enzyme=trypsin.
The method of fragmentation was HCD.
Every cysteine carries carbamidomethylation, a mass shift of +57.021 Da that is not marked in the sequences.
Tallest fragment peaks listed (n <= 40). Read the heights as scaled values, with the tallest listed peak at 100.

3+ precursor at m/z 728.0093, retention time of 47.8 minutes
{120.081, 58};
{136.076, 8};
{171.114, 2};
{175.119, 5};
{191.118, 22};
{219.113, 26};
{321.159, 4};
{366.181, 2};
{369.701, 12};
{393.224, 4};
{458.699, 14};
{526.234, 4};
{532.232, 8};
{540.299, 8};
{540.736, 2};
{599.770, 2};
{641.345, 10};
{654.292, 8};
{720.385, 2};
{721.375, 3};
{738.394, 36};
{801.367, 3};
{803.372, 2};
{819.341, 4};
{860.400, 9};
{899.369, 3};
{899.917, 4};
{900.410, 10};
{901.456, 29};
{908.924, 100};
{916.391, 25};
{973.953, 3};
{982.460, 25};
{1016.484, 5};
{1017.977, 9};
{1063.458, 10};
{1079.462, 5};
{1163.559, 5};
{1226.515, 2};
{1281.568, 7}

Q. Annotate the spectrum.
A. 120.081 [Imm-F], 136.076 [Imm-Y], 175.119 [y1], 191.118 [a2], 219.113 [b2], 366.181 [b3], 369.701 [y6 2+], 393.224 [y3], 540.299 [y4], 641.345 [y5], 654.292 [internal PNGRND], 720.385 [y6-H2O], 738.394 [y6], 803.372 [y13 2+], 860.400 [y14 2+], 899.917 [y15-H2O 2+], 900.410 [y15-NH3 2+], 901.456 [y7], 908.924 [y15 2+], 973.953 [y16-NH3 2+], 982.460 [y16 2+], 1016.484 [y8], 1017.977 [y17 2+], 1163.559 [y9], 1281.568 [b11]

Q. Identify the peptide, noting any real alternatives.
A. FAFPNGRNDFDYPTFFAR
Assignment confidence: 0.99
Could also be: none in contention

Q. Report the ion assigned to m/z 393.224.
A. Peak m/z 393.224 -> y3: the last 3 residues (FAR), charge 1+.

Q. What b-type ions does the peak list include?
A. b2, b3 and b11.